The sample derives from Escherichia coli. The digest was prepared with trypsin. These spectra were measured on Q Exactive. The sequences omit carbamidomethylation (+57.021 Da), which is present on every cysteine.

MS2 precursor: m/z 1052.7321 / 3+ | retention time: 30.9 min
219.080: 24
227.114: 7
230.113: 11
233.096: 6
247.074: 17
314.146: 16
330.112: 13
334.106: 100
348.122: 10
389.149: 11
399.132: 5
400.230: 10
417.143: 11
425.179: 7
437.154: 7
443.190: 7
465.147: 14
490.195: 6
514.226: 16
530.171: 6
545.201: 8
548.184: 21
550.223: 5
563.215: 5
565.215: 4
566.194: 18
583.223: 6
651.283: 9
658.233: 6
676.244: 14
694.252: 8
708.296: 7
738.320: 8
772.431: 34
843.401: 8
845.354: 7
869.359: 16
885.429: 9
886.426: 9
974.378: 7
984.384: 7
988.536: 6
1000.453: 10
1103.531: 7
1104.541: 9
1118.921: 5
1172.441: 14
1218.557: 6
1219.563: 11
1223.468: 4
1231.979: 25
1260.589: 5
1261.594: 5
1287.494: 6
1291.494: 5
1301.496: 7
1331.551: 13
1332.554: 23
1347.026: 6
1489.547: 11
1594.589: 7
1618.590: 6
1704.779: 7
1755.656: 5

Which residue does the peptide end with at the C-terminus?
Histidine, symbol H.

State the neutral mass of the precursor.
3155.174 Da [(m/z − 1.00728) × 3].

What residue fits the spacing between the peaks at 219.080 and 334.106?
For a gap of 115.026, the match is aspartate (D), with residue mass 115.027.

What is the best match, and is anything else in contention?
{"SMDMTQPEGEHSAHEGMEGMDMSHAESAH": "firm, 99%"}

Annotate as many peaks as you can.
b2: 219.080
y2: 227.114
internal TQ: 230.113
internal MT: 233.096
internal MD: 247.074
y3: 314.146
internal DMT-H2O: 330.112
b3: 334.106
internal DMT: 348.122
y4-H2O: 425.179
a4: 437.154
y4: 443.190
b4: 465.147
y5: 514.226
b5-H2O: 548.184
internal PEGEH: 550.223
b5: 566.194
y6: 651.283
b6-H2O: 676.244
b6: 694.252
y7: 738.320
y8: 869.359
y9: 984.384
y21++: 1118.921
y11: 1172.441
y23++: 1231.979
y24-NH3++: 1287.494
y12: 1301.496
y14: 1489.547
y15: 1618.590
y16: 1755.656

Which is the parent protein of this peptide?
Cytochrome bo(3) ubiquinol oxidase subunit 2 (cyoA, P0ABJ1), residues 287 to 315.

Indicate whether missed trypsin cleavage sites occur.
No site was missed.

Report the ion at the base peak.
m/z 334.106 represents b3, namely the first 3 residues (SMD), charge 1+.